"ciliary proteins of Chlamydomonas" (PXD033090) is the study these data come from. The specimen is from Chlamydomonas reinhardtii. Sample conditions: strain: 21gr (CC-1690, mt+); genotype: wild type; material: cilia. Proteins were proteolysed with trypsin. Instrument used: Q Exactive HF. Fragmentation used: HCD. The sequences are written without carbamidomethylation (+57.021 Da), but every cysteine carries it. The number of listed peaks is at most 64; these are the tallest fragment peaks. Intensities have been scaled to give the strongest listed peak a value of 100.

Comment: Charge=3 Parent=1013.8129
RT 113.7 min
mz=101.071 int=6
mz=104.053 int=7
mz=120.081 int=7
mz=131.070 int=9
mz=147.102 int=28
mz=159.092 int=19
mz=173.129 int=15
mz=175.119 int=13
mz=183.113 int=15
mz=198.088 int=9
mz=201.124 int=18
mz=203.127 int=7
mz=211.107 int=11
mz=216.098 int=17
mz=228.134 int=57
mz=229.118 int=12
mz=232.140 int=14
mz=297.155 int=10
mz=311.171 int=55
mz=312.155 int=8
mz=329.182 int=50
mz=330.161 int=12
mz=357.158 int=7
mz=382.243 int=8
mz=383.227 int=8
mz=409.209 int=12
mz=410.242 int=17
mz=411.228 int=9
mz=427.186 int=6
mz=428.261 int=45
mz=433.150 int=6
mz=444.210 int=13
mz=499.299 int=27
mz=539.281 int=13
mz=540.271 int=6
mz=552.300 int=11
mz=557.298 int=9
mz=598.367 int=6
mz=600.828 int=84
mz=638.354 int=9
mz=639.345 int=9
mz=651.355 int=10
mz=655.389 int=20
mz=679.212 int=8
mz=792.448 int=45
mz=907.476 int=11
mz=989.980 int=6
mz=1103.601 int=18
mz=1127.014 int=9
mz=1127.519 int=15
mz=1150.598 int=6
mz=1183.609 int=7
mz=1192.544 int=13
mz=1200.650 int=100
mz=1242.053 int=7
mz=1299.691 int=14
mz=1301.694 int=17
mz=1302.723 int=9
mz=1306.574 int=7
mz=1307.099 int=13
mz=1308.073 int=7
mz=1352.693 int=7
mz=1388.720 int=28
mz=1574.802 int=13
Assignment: LNTVEVMDCGSQMWSTPPVDHGVAPVGR
Est. probability: 99%
Modified residues: only the fixed ones; Molecular formula: C129H203N37O42S3; Mass error: +4.0 ppm; Explained intensity: 84%; Backbone bonds with an ion: 18 of 27; Observed mass: 3038.417 Da; Cleavage: one end was not made by the enzyme; Order not fixed by the main ion series: L1-N2, V4-E5, D8-M13, P18-V19, P25-V26
Identified fragments:
| m/z | ion |
|---|---|
| 1200.650 | y12 |
| 600.828 | y12++ |
| 228.134 | b2 |
| 311.171 | b3-H2O |
| 329.182 | b3 |
| 792.448 | y8 |
| 428.261 | y4 |
| 1388.720 | y14 |
| 499.299 | y5 |
| 655.389 | y7 |
| 159.092 | Imm-W |
| 1103.601 | y11 |
| 201.124 | TV internal |
| 410.242 | b4-H2O |
| 216.098 | NT internal |
| 1301.694 | y13 |
| 173.129 | TV-CO internal |
| 183.113 | TV-H2O internal |
| 1127.519 | y21++ 13C |
| 232.140 | y2 |
| 539.281 | b5-H2O |
| 444.210 | NTVE internal |
| 1192.544 | y22++ |
| 175.119 | y1 |
| 1574.802 | y15 |
| 229.118 | VE internal |
| 409.209 | PPVD internal |
| 552.300 | y11++ |
| 907.476 | y9 |
| 211.107 | b2-NH3 |
| 651.355 | y13++ |
| 1127.014 | y21++ |
| 411.228 | b4-NH3 |
| 638.354 | b6-H2O |
| 557.298 | b5 |
| 198.088 | NT-H2O internal |
| 312.155 | b3-NH3 |
| 1306.574 | b24++ |
| 104.053 | Imm-M |
| 1183.609 | y12-NH3 |
| 1242.053 | y23++ |
| 101.071 | Imm-Q |
| 540.271 | b5-NH3 |
| 598.367 | y6 |
| 433.150 | CGSQ internal |